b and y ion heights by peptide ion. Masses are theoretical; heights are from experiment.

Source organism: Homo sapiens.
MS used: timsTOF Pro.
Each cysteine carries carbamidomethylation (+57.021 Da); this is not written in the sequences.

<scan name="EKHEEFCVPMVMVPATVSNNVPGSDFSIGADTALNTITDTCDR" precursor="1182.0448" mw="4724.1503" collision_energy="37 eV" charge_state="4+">
<mz>450.177 491.219 548.240 551.224 604.782 653.289 666.251 690.825 693.813 759.333 767.299 800.357 808.867 812.368 868.910 880.383 912.426 960.388 981.431 1059.456 1086.989 1093.508 1095.474 1150.529 1156.509 1164.026 1200.063 1208.558 1213.561 1248.590 1270.582 1279.595 1320.616 1327.604 1380.642 1420.654 1451.664 1615.751</mz>
<intensity>0.44 0.83 0.69 0.67 0.78 0.20 0.52 0.52 0.62 0.65 0.66 0.29 1.00 0.44 0.62 0.84 0.66 0.81 0.62 0.52 0.50 0.61 0.39 0.11 0.50 0.59 0.62 0.13 0.67 0.85 0.74 0.48 0.90 0.43 0.37 0.64 0.21 0.56</intensity>
<ion>"y3+" "y8++" "y9++" "y4+" "y10++" "b5+" "y5+" "y12++" "b11++" "b12++" "y6+" "b6+" "b13++" "y15++" "y16++" "y7+" "y17++" "b7+" "y8+" "b8+" "y20++" "b19++" "y9+" "b20++" "b9+" "y22++" "b21++" "y10+" "y23++" "b22++" "y24++" "y11+" "b24++" "y25++" "y12+" "y27++" "b26++" "b30++"</ion>
</scan>

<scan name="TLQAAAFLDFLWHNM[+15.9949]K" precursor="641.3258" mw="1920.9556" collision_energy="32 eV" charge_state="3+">
<mz>215.139 343.198 366.168 408.191 414.235 422.710 496.245 545.250 556.309 610.300 683.834 703.377 719.353 731.329 754.871 790.390 814.915 844.413 854.419 910.961 931.488 991.482 1106.509 1219.593 1366.661</mz>
<intensity>0.25 0.56 0.52 0.33 0.42 0.48 0.49 1.00 0.43 0.39 0.33 0.48 0.60 0.72 0.33 0.73 0.51 0.09 0.22 0.34 0.24 0.20 0.44 0.30 0.20</intensity>
<ion>"b2+" "b3+" "y5++" "y3+" "b4+" "y6++" "y7++" "y4+" "b6+" "y9++" "y10++" "b7+" "y11++" "y5+" "y12++" "y13++" "b14++" "y6+" "y14++" "y15++" "b9+" "y7+" "y8+" "y9+" "y10+"</ion>
</scan>

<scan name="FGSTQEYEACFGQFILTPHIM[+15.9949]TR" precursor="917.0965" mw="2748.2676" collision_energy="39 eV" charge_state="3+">
<mz>276.167 337.176 385.703 393.177 436.226 521.235 622.845 650.278 673.345 715.385 770.398 788.919 813.341 871.445 904.453 968.974 984.530 1013.421 1050.506 1097.614 1115.027</mz>
<intensity>0.42 0.66 0.55 0.44 0.66 0.52 0.45 0.24 0.55 1.00 0.56 0.38 0.61 0.64 0.37 0.53 0.46 0.49 0.57 0.53 0.34</intensity>
<ion>"y2+" "y5++" "y6++" "b4+" "y7++" "b5+" "y10++" "b6+" "y5+" "y12++" "y6+" "y13++" "b7+" "y7+" "y15++" "y16++" "y8+" "b9+" "y17++" "y9+" "y18++"</ion>
</scan>

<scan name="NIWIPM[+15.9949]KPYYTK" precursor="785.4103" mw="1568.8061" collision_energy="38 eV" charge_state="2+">
<mz>228.134 411.224 414.214 527.298 671.340 799.435 946.470 1043.523 1156.607 1159.597 1342.686</mz>
<intensity>0.32 0.32 1.00 0.53 0.24 0.21 0.27 0.45 0.38 0.06 0.12</intensity>
<ion>"b2+" "y3+" "b3+" "b4+" "y5+" "y6+" "y7+" "y8+" "y9+" "b9+" "y10+"</ion>
</scan>

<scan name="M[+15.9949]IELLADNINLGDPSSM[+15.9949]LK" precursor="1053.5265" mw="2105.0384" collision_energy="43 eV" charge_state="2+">
<mz>261.127 390.169 407.232 503.253 616.337 678.349 687.375 793.376 802.401 850.398 916.444 963.482 1029.529 1077.525 1143.571 1190.609 1428.704 1490.716</mz>
<intensity>0.45 1.00 0.42 0.55 0.94 0.53 0.50 0.17 0.32 0.54 0.31 0.45 0.23 0.16 0.34 0.47 0.16 0.07</intensity>
<ion>"b2+" "b3+" "y3+" "b4+" "b5+" "y6+" "b6+" "y7+" "b7+" "y8+" "b8+" "y9+" "b9+" "y10+" "b10+" "y11+" "b13+" "y14+"</ion>
</scan>

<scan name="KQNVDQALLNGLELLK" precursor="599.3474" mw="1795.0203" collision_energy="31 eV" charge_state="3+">
<mz>257.161 260.197 357.182 371.204 373.281 449.243 450.282 470.272 502.324 505.785 506.824 585.299 591.317 615.408 672.429 712.381 713.358 770.441 784.395 786.472 897.479 899.556 1010.563 1012.640 1083.677 1181.627</mz>
<intensity>0.15 0.14 0.24 0.25 0.09 0.25 0.14 0.29 0.17 0.15 0.27 0.24 0.07 0.07 0.30 0.04 0.46 0.10 1.00 0.39 0.28 0.16 0.06 0.09 0.07 0.03</intensity>
<ion>"b2+" "y2+" "b6++" "b3+" "y3+" "b8++" "y8++" "b4+" "y4+" "b9++" "y9++" "b5+" "b11++" "y5+" "y6+" "b13++" "b6+" "y14++" "b7+" "y7+" "b8+" "y8+" "b9+" "y9+" "y10+" "b11+"</ion>
</scan>

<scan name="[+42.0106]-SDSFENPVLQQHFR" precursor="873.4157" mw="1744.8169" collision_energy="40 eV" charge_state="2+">
<mz>245.077 322.187 332.109 459.246 479.177 587.305 608.220 715.363 722.263 819.316 828.448 918.384 927.516 1024.569 1031.468 1138.612 1267.654 1414.723</mz>
<intensity>0.38 0.64 0.45 0.88 0.50 0.59 0.51 0.59 1.00 0.62 0.47 0.30 0.34 0.47 0.55 0.54 0.41 0.20</intensity>
<ion>"b2+" "y2+" "b3+" "y3+" "b4+" "y4+" "b5+" "y5+" "b6+" "b7+" "y6+" "b8+" "y7+" "y8+" "b9+" "y9+" "y10+" "y11+"</ion>
</scan>